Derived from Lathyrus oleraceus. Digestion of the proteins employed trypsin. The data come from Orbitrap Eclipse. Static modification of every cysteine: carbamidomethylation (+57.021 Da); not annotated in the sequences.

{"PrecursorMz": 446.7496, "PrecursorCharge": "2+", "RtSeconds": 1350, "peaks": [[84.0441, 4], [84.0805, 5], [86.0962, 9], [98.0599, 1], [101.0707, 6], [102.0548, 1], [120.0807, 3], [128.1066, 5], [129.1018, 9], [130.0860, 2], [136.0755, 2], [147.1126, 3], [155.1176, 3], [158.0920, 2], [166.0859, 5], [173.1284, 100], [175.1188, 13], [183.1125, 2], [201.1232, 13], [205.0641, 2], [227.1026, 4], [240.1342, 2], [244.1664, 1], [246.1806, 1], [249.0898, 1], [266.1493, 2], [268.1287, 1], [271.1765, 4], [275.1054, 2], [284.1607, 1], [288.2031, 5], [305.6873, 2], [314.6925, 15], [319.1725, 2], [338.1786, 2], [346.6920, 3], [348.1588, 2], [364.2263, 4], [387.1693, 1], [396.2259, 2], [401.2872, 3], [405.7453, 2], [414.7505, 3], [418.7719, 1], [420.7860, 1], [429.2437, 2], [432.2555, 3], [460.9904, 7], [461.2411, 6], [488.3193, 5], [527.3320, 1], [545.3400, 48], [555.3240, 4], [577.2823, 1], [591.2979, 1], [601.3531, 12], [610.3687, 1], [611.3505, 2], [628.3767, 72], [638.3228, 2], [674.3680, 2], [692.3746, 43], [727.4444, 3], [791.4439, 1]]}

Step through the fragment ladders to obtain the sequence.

Precursor at m/z 446.7496 and 2+, hence neutral mass 891.485 Da.

y ladder, starting at 19.018 for water plus a proton, read from the C-terminus:
y1 175.1188: +156.1010 = R
y2 288.2031: +113.0843 = L/I
y3 401.2872: +113.0841 = L/I
y4 488.3193: +87.0321 = S
y5 545.3400: +57.0207 = G
y6 692.3746: +147.0346 = M(+15.99)
y7 791.4439: +99.0693 = V
Difference between MH+ and the last y ion: 101.05 = T

b series, N-terminal end first, starting from the mass of a proton (1.007):
b2 201.1232: +200.1159 = possibly L/I + S, or T + V
b3 348.1588: +147.0356 = M(+15.99)

The peptide in the match is TVM(+15.99)GSIIR, at 891.485 Da by calculation. Telling L from I takes more than these masses.

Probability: 0.99
Annotated peaks: 86.0962 (Imm-L/I) | 158.0920 (y1-NH3) | 173.1284 (a2) | 175.1188 (y1) | 183.1125 (b2-H2O) | 201.1232 (b2) | 205.0641 (int. M(+15.99)G) | 271.1765 (y2-NH3) | 284.1607 (b3-CH4SO) | 288.2031 (y2) | 314.6925 (y6-CH4SO++) | 338.1786 (y6-NH3++) | 346.6920 (y6++) | 348.1588 (b3) | 364.2263 (y7-CH4SO++) | 387.1693 (b4-H2O) | 396.2259 (y7++) | 401.2872 (y3) | 414.7505 (parent-CH4SO++) | 488.3193 (y4) | 527.3320 (y5-H2O) | 545.3400 (y5) | 628.3767 (y6-CH4SO) | 674.3680 (y6-H2O) | 692.3746 (y6) | 727.4444 (y7-CH4SO) | 791.4439 (y7)